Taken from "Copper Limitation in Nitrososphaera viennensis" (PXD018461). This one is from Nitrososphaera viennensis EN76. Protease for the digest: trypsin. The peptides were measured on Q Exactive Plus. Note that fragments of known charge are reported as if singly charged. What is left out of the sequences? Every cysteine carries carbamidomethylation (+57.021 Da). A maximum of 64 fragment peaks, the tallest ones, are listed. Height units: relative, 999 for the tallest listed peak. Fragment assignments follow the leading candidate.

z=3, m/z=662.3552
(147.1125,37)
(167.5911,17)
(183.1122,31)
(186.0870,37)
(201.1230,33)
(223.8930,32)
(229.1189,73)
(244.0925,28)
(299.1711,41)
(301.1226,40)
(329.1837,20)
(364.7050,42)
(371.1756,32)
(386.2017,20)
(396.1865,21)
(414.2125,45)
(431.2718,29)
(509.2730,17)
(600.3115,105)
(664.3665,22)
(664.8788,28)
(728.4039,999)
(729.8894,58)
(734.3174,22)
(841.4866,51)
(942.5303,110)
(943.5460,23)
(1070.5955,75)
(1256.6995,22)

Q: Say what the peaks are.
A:
147.1125: y1+
431.2718: y3+
728.4039: y6+
364.7050: y6++
841.4866: y7+
942.5303: y8+
1070.5955: y9+
1256.6995: y11+
664.3665: y12++
729.8894: y13++
229.1189: b2+
396.1865: b4-H2O+
509.2730: b5-H2O+
201.1230: a2+
329.1837: a3+
186.0870: int QG
244.0925: int DQ
299.1711: int QGI
386.2017: int ASVQ

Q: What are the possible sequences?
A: LDQGIMASVQTIPAEQRK
Estimated probability: 99%

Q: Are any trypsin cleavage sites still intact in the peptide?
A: Count: 1. Location: after R17.

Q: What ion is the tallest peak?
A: m/z: 728.4039 | Ion: y6+ | Description: the last 6 residues (PAEQRK), charge 1+